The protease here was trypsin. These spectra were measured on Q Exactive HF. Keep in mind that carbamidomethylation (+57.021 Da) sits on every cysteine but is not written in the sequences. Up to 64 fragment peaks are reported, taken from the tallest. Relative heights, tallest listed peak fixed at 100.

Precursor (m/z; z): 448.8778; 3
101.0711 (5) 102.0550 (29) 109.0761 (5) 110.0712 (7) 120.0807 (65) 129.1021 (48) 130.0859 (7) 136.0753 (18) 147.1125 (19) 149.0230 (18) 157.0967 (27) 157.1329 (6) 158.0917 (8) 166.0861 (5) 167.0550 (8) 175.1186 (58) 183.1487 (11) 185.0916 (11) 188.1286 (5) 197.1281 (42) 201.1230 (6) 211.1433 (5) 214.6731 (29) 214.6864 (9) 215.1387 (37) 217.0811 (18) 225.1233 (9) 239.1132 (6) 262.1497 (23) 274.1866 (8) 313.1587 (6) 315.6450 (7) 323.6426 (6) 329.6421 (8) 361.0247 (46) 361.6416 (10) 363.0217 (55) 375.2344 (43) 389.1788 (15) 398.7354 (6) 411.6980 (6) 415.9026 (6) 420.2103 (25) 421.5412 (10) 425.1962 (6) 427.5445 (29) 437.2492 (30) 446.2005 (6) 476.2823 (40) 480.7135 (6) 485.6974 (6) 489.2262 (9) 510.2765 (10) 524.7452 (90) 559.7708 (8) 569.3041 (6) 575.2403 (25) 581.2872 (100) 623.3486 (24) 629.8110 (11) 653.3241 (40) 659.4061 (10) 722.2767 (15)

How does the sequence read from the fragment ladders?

The neutral mass of the precursor (m/z 448.8778, 3+) is 1343.612 Da.

y series, C-terminal end first, starting from the mass of water plus a proton (19.018):
y1 175.1186: +156.1008 = R
y2 262.1497: +87.0311 = S
y3 375.2344: +113.0847 = L/I
y4 476.2823: +101.0479 = T
y5 623.3486: +147.0663 = F
From the final y ion to the full peptide (MH+): 721.27 = a gap, not read here

b ladder as read from the N-terminus, with a proton (1.007) as the base:
b? 446.2005: +445.1932 = a gap, not read here
b? 575.2403: +129.0398 = E
b? 722.2767: +147.0364 = M(+15.99)

Partial sequence: <445.1932>EM[+15.9949]FTLSR. Mass does not tell L from I, so L stands for either.

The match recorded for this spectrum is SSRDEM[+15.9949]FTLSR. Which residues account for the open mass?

445.1932: SSRD, 445.192 by calculation
Total: 1343.614 Da calculated, 1343.612 Da from the precursor.

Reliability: high, 99%
Peaks accounted for: imm. E (102.0550) | imm. F (120.0807) | y1-NH3 (158.0917) | y1 (175.1186) | y2 (262.1497) | b3-H2O (313.1587) | b6^2 (361.6416) | y3 (375.2344) | precursor-CH4SO^3 (427.5445) | b4 (446.2005) | y4 (476.2823) | b8^2 (485.6974) | b5 (575.2403) | y5 (623.3486) | b6 (722.2767)